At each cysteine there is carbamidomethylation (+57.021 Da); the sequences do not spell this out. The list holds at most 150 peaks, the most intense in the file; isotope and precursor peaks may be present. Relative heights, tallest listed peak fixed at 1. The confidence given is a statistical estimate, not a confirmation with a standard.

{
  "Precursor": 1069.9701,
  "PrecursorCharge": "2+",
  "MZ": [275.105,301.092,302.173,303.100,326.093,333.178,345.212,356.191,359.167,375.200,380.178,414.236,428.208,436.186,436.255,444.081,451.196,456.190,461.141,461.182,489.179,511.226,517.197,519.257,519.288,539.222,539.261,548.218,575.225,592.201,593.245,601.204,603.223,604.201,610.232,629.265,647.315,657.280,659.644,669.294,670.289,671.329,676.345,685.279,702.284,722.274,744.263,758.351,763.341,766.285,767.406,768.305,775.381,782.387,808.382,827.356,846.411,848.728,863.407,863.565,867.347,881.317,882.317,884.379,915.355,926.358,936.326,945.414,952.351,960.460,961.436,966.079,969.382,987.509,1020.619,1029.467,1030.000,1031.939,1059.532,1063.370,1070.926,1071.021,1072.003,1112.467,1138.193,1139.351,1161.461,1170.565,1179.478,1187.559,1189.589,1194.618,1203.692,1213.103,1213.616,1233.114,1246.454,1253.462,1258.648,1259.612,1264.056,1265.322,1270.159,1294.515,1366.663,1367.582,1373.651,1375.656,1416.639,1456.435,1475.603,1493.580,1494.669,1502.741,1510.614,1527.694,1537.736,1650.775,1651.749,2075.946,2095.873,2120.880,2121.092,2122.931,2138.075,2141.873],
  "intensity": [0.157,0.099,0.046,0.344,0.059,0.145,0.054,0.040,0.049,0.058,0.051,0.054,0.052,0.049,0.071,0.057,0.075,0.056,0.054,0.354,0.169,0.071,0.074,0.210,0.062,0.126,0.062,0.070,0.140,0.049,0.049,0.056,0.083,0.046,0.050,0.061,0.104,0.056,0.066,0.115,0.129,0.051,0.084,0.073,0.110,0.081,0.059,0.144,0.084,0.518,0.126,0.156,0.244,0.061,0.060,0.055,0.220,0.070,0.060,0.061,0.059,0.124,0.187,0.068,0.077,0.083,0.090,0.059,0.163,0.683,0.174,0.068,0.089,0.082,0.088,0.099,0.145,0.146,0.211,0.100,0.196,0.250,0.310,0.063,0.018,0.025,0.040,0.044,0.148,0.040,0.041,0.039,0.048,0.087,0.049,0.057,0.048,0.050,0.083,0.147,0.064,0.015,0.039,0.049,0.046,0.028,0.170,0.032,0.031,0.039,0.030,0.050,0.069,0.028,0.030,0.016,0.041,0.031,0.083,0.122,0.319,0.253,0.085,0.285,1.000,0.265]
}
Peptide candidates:
#1 [+26.0157]-M[+15.9949]EWNYDAQVNAQQWADK 90%
Modified residues: an acetaldehyde adduct on the N-terminus and oxidation on M1 | Precursor error: +4.3 ppm | Protein: Cysteine-rich secretory protein 1 (Crisp1, Q03401) | Location: 63-79 | Taxon: Mus musculus | Measured neutral mass: 2137.926 Da | Residues the ladder does not order: M1-E2, A15-K17
Interpreted peaks: 275.105 -> a2 | 303.100 -> b2 | 333.178 -> y3 | 461.182 -> a3 | 489.179 -> b3 | 519.257 -> y4 | 539.222 -> b4-CH4SO | 575.225 -> a4 | 603.223 -> b4 | 647.315 -> y5 | 702.284 -> b5-CH4SO | 758.351 -> y6-NH3 | 766.285 -> b5 | 775.381 -> y6 | 846.411 -> y7 | 881.317 -> b6 | 952.351 -> b7 | 960.460 -> y8 | 1059.532 -> y9 | 1063.370 -> b8-NH3 | 1161.461 -> b9-H2O | 1170.565 -> y10-NH3 | 1179.478 -> b9 | 1373.651 -> y12 | 1475.603 -> b12-NH3

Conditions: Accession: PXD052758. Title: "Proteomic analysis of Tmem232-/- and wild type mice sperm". Sample origin: Mus musculus. Sample conditions: material: sperm from caudal epididymis; time: 8 weeks old; multiplexed genotypes: Tmem232 knockout and wild type. Proteins were cut into peptides with trypsin. Instrument for these spectra: timsTOF Pro. Where isotope peaks gave a fragment's charge, it was converted to its singly charged m/z.